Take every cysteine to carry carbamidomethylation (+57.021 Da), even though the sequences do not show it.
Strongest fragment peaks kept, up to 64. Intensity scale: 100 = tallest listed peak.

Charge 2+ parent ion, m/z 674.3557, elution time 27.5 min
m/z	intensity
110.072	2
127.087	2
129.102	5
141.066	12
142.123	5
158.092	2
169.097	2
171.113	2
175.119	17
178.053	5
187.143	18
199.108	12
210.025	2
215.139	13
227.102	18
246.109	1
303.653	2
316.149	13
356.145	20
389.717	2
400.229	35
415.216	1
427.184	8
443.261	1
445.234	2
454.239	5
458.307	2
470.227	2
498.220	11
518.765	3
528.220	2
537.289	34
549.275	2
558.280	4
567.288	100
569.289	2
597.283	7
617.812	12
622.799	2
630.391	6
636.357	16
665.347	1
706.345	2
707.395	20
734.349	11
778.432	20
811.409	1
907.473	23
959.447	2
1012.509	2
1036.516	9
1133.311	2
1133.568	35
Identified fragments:
y1	175.119
y3	400.229
y4	537.289
y5	636.357
y6	707.395
y7	778.432
y7++	389.717
y8	907.473
y8++	454.239
y9	1036.516
y9++	518.765
y10	1133.568
y10++	567.288
y11++	617.812
b2	215.139
y1-NH3	158.092
y8-H2O++	445.234
y10-H2O++	558.280
a2	187.143
parent-H2O++	665.347
int(AV)	171.113
int(TP)	199.108
int(PE)	227.102
int(PEE)	356.145
int(PEEA)	427.184
int(PEEAA)	498.220
int(PEEAAV)	597.283
immonium H	110.072
Candidate: ITPEEAAVHPQR
Chance of being right: 0.99
Mods: none
Intensity explained: 84%
Backbone bonds with an ion: 10 of 11
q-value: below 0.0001
Order not fixed by the main ion series: P10-Q11

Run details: Material from Amycolatopsis mediterranei S699 was analysed. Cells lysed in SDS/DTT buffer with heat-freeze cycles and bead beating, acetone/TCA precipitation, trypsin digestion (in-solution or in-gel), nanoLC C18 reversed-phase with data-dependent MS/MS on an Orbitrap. Conditions of this sample: material: cells. Digestion enzyme: trypsin. The mass spectrometer was Q Exactive.